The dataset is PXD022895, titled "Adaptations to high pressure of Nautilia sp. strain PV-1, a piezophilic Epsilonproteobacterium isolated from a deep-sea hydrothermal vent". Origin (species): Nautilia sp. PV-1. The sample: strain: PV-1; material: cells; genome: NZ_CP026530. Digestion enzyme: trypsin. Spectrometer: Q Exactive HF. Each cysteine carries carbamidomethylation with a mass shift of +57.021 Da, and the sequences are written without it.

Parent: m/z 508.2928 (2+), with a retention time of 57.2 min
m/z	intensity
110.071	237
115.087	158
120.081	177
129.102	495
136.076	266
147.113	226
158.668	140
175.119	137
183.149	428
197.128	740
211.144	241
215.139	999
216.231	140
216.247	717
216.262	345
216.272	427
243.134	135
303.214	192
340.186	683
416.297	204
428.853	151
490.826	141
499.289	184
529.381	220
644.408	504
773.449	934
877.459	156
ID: EIEDIIRK
Reliability: 99%
Mods: none
Molecular formula: C44H78N12O15
Calculated monoisotopic mass: 1014.5710 Da
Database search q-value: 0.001
From protein: Nitrogen fixation protein NifU (NAMH_0813, B9L9A8)
Location: 170-177
Observed mass: 1014.571 Da
Order not shown by the fragments: E1-I2
Peak labels: y1-H2O (129.102), y1 (147.113), a2 (215.139), b2 (243.134), y2 (303.214), y3 (416.297), p-H2O^2 (499.289), y4 (529.381), y5 (644.408), y6 (773.449)